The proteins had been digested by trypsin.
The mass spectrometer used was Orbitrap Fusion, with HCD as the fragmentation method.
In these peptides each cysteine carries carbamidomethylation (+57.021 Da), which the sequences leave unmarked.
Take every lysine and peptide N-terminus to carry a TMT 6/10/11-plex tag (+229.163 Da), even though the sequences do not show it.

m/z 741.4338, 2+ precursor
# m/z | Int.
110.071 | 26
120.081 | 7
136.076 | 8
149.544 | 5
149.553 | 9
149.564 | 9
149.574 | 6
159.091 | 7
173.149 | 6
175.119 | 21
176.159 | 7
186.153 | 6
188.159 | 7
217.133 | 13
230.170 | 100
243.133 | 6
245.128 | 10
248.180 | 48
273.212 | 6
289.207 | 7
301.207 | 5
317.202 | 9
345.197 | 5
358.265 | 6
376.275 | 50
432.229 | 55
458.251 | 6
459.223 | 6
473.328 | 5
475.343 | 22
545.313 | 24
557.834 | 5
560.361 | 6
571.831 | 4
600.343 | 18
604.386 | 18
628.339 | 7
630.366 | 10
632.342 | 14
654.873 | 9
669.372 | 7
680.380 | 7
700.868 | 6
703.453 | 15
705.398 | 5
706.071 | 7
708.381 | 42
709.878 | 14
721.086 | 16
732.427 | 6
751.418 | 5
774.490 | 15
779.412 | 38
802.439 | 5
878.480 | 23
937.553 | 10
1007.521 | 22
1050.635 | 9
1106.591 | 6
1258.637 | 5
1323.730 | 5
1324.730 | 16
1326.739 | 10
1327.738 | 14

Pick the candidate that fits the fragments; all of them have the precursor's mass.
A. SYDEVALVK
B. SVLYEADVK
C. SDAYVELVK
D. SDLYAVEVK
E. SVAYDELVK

Choice D, SDLYAVEVK.

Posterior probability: 0.99
Peak assignments:
y(1) 376.275
y(2) 475.343
y(3) 604.386
y(4) 703.453
y(5) 774.490
y(6) 937.553
y(7) 1050.635
b(1) 317.202
b(2) 432.229
b(3) 545.313
b(4) 708.381
b(5) 779.412
b(6) 878.480
b(7) 1007.521
b(8) 1106.591
y(1)-H2O 358.265
a(1) 289.207
a(4) 680.380
a(5) 751.418
precursor-H2O²⁺ 732.427
Imm-Y 136.076
cleaved tag 230.170